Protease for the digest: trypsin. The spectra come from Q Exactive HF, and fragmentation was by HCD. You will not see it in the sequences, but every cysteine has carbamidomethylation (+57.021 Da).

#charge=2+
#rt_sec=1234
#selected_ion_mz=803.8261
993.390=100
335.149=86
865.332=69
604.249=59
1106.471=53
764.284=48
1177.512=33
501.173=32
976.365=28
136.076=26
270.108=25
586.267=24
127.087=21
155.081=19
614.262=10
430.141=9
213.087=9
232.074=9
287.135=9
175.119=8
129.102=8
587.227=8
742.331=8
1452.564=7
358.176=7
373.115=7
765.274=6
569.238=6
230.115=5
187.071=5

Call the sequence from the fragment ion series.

The neutral mass is 1605.638 Da for the 2+ precursor at m/z 803.8261.

Reading from the C-terminal end, the y series starts at water plus a proton (19.018):
y1 175.119: +156.101 = R
y2 335.149: +160.030 = C(+57.02)
y? 604.249: +269.100 = a gap (residues unknown)
y? 764.284: +160.035 = C(+57.02)
y? 865.332: +101.048 = T
y? 993.390: +128.058 = Q
y? 1106.471: +113.081 = L/I
y? 1177.512: +71.041 = A
y? 1452.564: +275.052 = a gap, perhaps C(+57.02) + D
MH+ exceeds the last y ion by 154.08, corresponding to a gap, perhaps G + P

Series: b; read from: N-terminus; start: a proton (1.007):
b2 155.081: +154.074 = a gap, perhaps G + P
b3 270.108: +115.027 = D
b4 430.141: +160.033 = C(+57.02)
b5 501.173: +71.032 = A
b6 614.262: +113.089 = L/I
b7 742.331: +128.069 = Q

Putting the steps together: [154.074]DCALQTC[269.100]CR. This is not a full sequence. Leu and Ile weigh the same, so both are written L.

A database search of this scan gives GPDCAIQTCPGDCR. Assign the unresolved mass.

The gap of 154.074 is GP, calculated 154.074.
The gap of 269.100 is PGD, calculated 269.101.
Whole peptide: calculated 1605.633 Da, measured 1605.638.

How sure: secure
Labelled peaks:
- y8, 993.390
- y2, 335.149
- y7, 865.332
- y5, 604.249
- y9, 1106.471
- y6, 764.284
- y10, 1177.512
- b5, 501.173
- y8-NH3, 976.365
- b3, 270.108
- a6, 586.267
- a2, 127.087
- b2, 155.081
- b6, 614.262
- b4, 430.141
- PD internal, 213.087
- CA internal, 232.074
- y1, 175.119
- y5-NH3, 587.227
- b7, 742.331
- y12, 1452.564
- PDC internal, 373.115
- QT internal, 230.115